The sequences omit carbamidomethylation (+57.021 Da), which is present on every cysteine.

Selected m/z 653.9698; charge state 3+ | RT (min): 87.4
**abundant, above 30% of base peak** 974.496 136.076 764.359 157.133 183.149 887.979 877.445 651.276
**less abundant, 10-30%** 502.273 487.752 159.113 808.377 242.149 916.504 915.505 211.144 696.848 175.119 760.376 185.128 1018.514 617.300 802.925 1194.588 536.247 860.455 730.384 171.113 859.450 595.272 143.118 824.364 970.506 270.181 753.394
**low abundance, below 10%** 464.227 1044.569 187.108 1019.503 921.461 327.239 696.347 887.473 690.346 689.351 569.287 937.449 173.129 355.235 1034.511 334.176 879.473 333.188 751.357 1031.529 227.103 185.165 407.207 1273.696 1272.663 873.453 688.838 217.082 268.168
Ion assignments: 175.119 y(1); 333.188 y(3); 464.227 y(4); 595.272 y(5); 751.357 y(7); 808.377 y(8); 921.461 y(9); 1018.514 y(10); 187.108 b(2); 159.113 a(2)
Top candidate: SVDTSM[Oxidation]GFTPLGGVMMGTR (0.90)
PTMs: oxidation on M6 | Chemical formula: C81H134N22O28S3 | Monoisotopic mass: 1958.8900 Da | Error: -1.2 ppm | Matched intensity: 12% | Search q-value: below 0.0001 | Protein match: Acetate kinase (ackA, Q8DS57) | Position in protein: 222-240 | Precursor neutral mass: 1958.888 Da
Likely co-fragmented peptide: LGYPLLDEMTR, charge 2, m/z 654.34; its peaks: 171.113 b(2); 334.176 b(3); 407.207 y(3); 536.247 y(4); 651.276 y(5); 764.359 y(6); 877.445 y(7); 974.496 y(8)

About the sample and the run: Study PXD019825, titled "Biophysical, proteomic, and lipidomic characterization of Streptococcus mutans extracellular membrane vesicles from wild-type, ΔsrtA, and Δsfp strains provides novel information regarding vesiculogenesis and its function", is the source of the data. Sample origin: Streptococcus mutans serotype C. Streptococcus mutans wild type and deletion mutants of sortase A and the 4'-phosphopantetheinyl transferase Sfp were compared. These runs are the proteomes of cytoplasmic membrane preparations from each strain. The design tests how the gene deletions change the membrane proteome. Sample conditions: material: cytoplasmic membrane; medium: Terleckyj defined medium; genotype: sfp deletion. Proteins were subjected to digestion with trypsin. Mass spectrometer: Q Exactive HF.